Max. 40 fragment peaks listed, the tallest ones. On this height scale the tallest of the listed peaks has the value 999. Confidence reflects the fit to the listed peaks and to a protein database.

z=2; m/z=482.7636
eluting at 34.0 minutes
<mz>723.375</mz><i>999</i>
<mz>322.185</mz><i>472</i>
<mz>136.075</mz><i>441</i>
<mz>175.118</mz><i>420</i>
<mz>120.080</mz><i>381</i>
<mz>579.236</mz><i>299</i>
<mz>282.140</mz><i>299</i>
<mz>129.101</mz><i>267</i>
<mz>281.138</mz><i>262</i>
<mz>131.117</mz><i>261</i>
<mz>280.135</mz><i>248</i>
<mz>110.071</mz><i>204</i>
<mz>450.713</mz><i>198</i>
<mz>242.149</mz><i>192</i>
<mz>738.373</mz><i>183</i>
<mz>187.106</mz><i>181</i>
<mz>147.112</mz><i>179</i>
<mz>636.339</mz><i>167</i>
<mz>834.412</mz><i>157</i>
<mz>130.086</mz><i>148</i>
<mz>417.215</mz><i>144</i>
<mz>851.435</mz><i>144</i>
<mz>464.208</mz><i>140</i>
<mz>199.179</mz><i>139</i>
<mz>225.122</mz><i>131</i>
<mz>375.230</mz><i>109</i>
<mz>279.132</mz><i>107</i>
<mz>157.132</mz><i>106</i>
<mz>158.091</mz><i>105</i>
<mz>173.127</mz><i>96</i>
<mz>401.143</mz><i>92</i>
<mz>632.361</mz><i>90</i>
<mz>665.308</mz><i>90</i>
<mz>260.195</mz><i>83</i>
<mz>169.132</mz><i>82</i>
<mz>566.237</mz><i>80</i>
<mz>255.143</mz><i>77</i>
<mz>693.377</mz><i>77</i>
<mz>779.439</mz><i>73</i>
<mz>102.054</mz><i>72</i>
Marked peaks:
120.080 imm. F
158.091 y1-17
175.118 y1
225.122 b2-17
242.149 b2
375.230 y3
417.215 y8-18^2
636.339 y6
723.375 y7
834.412 y8-17
851.435 y8
Interpretation: IQSGGFSLR
P(correct): 99%
Monoisotopic mass: 963.5138 Da
Matched intensity: 37%
Backbone bonds with an ion: 5 of 8

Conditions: Digestion protease: trypsin. Instrument for these spectra: Q Exactive HF-X.